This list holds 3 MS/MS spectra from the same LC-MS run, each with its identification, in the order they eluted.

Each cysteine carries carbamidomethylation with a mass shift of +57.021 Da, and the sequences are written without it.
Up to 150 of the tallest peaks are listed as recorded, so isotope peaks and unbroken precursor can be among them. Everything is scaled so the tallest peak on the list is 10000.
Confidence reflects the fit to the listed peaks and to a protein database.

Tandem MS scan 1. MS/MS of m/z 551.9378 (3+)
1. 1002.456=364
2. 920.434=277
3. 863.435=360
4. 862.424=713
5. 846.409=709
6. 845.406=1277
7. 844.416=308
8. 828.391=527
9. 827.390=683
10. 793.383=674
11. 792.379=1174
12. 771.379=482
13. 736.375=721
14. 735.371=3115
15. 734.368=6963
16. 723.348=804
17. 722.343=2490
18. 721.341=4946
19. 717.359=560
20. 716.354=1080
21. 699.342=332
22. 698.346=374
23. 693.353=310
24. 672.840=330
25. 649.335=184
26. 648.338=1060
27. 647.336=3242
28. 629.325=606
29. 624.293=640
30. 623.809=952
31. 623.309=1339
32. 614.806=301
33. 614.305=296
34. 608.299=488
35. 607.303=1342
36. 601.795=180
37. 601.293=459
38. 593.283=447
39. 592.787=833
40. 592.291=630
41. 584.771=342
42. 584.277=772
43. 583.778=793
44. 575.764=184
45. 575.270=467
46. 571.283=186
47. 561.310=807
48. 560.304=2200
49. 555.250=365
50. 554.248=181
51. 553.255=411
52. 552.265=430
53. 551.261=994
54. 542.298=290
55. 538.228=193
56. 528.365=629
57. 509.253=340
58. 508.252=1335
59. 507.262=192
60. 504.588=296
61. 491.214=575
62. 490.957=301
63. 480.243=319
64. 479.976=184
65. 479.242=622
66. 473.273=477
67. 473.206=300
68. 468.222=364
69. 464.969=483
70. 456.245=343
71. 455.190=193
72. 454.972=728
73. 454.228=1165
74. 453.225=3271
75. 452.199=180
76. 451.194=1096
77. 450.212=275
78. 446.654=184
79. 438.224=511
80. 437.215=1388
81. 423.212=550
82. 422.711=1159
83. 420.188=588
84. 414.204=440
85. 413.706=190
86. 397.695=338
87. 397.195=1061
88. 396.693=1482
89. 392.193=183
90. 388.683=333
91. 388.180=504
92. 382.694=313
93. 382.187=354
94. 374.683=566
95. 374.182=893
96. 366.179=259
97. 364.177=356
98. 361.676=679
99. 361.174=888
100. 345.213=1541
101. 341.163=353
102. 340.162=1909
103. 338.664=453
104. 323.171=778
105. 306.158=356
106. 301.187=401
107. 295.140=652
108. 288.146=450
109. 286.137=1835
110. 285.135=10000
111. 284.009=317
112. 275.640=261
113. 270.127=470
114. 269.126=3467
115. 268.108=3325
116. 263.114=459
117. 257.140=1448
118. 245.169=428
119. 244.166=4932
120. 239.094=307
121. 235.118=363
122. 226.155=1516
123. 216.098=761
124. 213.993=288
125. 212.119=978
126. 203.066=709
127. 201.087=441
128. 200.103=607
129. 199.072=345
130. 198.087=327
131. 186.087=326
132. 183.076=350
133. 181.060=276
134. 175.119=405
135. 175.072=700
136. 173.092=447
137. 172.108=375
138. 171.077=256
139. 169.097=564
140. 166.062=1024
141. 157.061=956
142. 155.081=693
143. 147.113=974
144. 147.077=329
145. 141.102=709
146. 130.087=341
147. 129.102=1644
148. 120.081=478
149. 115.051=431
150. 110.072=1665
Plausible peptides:
#1 FHPAPGNAQSSSQTPK, secure
Fragment assignments: imm(H) (110.072), imm(F) (120.081), y1-H2O (129.102), y1-NH3 (130.087), PA-CO internal (141.102), SS-CO internal (147.077), y1 (147.113), PG internal (155.081), SS-H2O internal (157.061), PA internal (169.097), AQ-CO internal (172.108), SS internal (175.072), NA internal (186.087), QS-H2O internal (198.087), AQ internal (200.103), QS internal (216.098), y2-H2O (226.155), HP internal (235.118), y2 (244.166), y2 isotope (245.169), a2 (257.140), PGN internal (269.126), PGN internal isotope (270.127), b5^2 (275.640), b2 (285.135), b2 isotope (286.137), HPA internal (306.158), PAPG internal (323.171), APGN internal (340.162), APGN internal isotope (341.163), y3 (345.213), b7^2 (361.174), b7^2 isotope (361.676), b3-H2O (364.177), b3 (382.187), b8-NH3^2 (388.180), b8-NH3^2 isotope (388.683), b8^2 (396.693), b8^2 isotope (397.195), b8^2 2nd isotope (397.695), y8-H2O^2 (422.711), y8-H2O^2 isotope (423.212), PAPGN internal (437.215), b4 (453.225), b4 isotope (454.228), y4-NH3 (456.245), PGNAQ internal (468.222), y4 (473.273), PAPGNA internal (508.252), PAPGNA internal isotope (509.253), y5-H2O (542.298), PGNAQS internal (555.250), y5 (560.304), y5 isotope (561.310), y12-H2O^2 (592.291), y12^2 (601.293), y12^2 isotope (601.795), b6 (607.303), y6-H2O (629.325), y6 (647.336), y6 isotope (648.338), y6 2nd isotope (649.335), y7-H2O (716.354), y7-H2O isotope (717.359), b7 (721.341), b7 isotope (722.343), b7 2nd isotope (723.348), y7 (734.368), y7 isotope (735.371), y7 2nd isotope (736.375), b8 (792.379), b8 isotope (793.383), y8-H2O (844.416), y8-NH3 (845.406), y8-NH3 isotope (846.409), y8 (862.424), b9 (920.434)

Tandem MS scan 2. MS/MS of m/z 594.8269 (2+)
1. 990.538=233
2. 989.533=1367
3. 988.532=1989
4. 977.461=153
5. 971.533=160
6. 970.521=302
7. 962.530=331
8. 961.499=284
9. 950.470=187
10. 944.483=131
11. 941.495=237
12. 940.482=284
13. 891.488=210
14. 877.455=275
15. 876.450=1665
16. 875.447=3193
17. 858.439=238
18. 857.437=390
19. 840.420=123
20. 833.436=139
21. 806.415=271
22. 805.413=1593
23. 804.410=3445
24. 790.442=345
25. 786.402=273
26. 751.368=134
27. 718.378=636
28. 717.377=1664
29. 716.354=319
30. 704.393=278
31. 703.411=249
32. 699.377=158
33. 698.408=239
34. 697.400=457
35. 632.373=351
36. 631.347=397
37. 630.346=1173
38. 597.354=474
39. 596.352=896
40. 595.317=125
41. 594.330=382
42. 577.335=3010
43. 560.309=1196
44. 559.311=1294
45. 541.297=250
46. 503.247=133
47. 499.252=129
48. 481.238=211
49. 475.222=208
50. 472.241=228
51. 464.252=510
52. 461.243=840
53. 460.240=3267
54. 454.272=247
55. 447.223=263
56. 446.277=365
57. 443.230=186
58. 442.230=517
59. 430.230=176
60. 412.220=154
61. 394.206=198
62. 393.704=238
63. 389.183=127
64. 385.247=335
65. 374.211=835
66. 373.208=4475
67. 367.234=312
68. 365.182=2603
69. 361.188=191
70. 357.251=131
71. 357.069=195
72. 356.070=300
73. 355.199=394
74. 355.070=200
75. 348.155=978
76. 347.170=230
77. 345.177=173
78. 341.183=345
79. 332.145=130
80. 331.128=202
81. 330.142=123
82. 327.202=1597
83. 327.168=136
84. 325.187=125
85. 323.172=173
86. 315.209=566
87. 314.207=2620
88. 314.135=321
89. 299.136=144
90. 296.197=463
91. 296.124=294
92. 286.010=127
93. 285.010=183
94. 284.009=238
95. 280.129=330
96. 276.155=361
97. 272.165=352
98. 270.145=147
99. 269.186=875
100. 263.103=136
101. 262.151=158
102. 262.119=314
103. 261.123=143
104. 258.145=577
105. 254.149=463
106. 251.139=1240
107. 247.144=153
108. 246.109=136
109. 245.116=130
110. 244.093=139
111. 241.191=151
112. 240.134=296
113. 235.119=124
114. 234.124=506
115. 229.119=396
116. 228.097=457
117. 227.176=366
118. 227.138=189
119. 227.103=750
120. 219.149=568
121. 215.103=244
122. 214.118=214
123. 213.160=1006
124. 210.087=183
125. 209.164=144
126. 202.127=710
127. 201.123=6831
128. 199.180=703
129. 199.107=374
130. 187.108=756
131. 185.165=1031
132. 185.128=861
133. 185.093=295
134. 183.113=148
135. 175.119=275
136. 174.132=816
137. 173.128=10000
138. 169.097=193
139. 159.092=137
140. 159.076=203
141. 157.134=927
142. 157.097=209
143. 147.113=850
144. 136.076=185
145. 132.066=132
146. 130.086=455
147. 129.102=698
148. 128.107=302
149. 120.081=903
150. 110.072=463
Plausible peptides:
#1 SLLASSAVSPEK, secure
Fragment assignments: y1-H2O (129.102), y1-NH3 (130.086), y1 (147.113), SP-CO internal (157.097), LA-CO internal (157.134), AS internal (159.076), VS-H2O internal (169.097), a2 (173.128), a2 isotope (174.132), b2-H2O (183.113), SP internal (185.093), LA internal (185.128), VS internal (187.108), PE-CO internal (199.107), LL-CO internal (199.180), b2 (201.123), b2 isotope (202.127), PE internal (227.103), LL internal (227.176), ASS-H2O internal (228.097), ASS internal (246.109), y2-H2O (258.145), y2 (276.155), SPE-H2O internal (296.124), b3-H2O (296.197), SPE internal (314.135), b3 (314.207), b3 isotope (315.209), SSAV internal (345.177), y3-H2O (355.199), a4 (357.251), b4-H2O (367.234), y3 (373.208), y3 isotope (374.211), b4 (385.247), y8-H2O^2 (393.704), y8-H2O^2 isotope (394.206), y4-H2O (442.230), y4-H2O isotope (443.230), y4 (460.240), y4 isotope (461.243), b6-H2O (541.297), b6 (559.311), b7 (630.346), b7 isotope (631.347), y7 (717.377), y7 isotope (718.378), y8-H2O (786.402), y8 (804.410), y8 isotope (805.413), y8 2nd isotope (806.415), y9-H2O (857.437), y9-H2O isotope (858.439), y9 (875.447), y9 isotope (876.450), y9 2nd isotope (877.455), y10-H2O (970.521), y10-H2O isotope (971.533), y10 (988.532), y10 isotope (989.533), y10 2nd isotope (990.538)

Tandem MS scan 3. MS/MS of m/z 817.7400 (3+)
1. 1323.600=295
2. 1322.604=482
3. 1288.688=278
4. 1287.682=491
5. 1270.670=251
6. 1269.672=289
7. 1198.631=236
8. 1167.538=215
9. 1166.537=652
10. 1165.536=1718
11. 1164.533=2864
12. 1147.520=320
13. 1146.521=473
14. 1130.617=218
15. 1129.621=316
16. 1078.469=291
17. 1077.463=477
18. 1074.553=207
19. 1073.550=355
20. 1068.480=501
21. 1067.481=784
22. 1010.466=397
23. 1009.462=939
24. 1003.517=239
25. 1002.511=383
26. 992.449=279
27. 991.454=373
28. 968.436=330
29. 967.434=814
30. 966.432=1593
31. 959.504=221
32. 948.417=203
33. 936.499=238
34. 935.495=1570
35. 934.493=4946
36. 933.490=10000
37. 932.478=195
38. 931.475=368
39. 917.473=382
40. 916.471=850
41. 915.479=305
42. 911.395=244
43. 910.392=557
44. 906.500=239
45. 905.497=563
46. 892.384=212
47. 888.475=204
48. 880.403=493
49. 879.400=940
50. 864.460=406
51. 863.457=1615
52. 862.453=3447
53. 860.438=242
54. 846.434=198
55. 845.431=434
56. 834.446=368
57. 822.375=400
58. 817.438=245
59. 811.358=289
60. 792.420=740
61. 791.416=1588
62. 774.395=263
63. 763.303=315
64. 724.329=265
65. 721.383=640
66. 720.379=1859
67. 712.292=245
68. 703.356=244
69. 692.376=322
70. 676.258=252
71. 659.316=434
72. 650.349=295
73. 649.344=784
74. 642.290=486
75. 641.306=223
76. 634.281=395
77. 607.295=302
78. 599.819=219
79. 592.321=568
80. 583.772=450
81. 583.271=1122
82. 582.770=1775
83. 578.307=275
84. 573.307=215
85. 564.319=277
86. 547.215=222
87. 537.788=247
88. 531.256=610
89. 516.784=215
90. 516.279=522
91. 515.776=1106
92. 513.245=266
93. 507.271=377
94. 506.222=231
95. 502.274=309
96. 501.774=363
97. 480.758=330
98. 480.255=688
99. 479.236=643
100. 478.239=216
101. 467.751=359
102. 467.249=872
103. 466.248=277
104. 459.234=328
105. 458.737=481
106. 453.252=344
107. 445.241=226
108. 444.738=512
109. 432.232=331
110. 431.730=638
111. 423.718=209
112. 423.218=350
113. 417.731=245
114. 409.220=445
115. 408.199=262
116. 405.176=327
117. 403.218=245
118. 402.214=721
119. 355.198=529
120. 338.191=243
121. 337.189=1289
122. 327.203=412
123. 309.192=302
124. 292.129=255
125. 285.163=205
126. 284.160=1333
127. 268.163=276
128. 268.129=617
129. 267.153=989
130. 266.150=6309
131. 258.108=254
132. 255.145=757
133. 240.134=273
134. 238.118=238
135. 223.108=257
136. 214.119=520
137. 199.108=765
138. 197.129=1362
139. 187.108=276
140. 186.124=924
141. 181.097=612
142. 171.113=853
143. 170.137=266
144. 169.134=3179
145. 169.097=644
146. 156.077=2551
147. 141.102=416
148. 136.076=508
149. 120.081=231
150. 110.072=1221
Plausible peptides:
#1 NVLQHGAAAAPVSAPTSGYQEFVH, secure
Fragment assignments: imm(H) (110.072), imm(F) (120.081), imm(Y) (136.076), AP-CO internal (141.102), y1 (156.077), AP internal (169.097), PV-CO internal (169.134), PV-CO internal isotope (170.137), PT-CO internal (171.113), PT-H2O internal (181.097), a2 (186.124), VS internal (187.108), PV internal (197.129), PT internal (199.108), b2 (214.119), AAP internal (240.134), y2 (255.145), QE internal (258.108), PVS-H2O internal (266.150), PVS-H2O internal isotope (267.153), PVS internal (284.160), PVS internal isotope (285.163), YQ internal (292.129), b3-H2O (309.192), b3 (327.203), APVS internal (355.198), y3 (402.214), y3 isotope (403.218), QEF internal (405.176), b9-NH3^2 (423.218), b9-NH3^2 isotope (423.718), b9^2 (431.730), b9^2 isotope (432.232), b10-NH3^2 (458.737), b10^2 (467.249), b10^2 isotope (467.751), PTSGY internal (506.222), y4-H2O (513.245), b11^2 (515.776), b11^2 isotope (516.279), b11^2 2nd isotope (516.784), y4 (531.256), y10^2 (582.770), y10^2 isotope (583.271), y10^2 2nd isotope (583.772), b5 (592.321), b13-H2O^2 (599.819), PTSGYQ internal (634.281), y5-H2O (641.306), y5-NH3 (642.290), b6 (649.344), b6 isotope (650.349), y5 (659.316), b7-NH3 (703.356), b7 (720.379), b7 isotope (721.383), b8-NH3 (774.395), b8 (791.416), b8 isotope (792.420), y6 (822.375), b9-NH3 (845.431), b9-NH3 isotope (846.434), b9 (862.453), b9 isotope (863.457), b9 2nd isotope (864.460), y7 (879.400), y7 isotope (880.403), a10 (905.497), a10 isotope (906.500), b10-H2O (915.479), b10-NH3 (916.471), b10-NH3 isotope (917.473), b10 (933.490), b10 isotope (934.493), b10 2nd isotope (935.495), b10 3rd isotope (936.499), y8-H2O (948.417), y8 (966.432), y8 isotope (967.434), y8 2nd isotope (968.436), y9 (1067.481), y9 isotope (1068.480), b12 (1129.621), b12 isotope (1130.617), y10-H2O (1146.521), y10-H2O isotope (1147.520), y10 (1164.533), y10 isotope (1165.536), y10 2nd isotope (1166.537), y10 3rd isotope (1167.538), b13-H2O (1198.631), b14-H2O (1269.672), b14-H2O isotope (1270.670), b14 (1287.682), b14 isotope (1288.688), y12 (1322.604), y12 isotope (1323.600)

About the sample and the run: The sample analysed here came from Homo sapiens. Fragment ions were generated by HCD.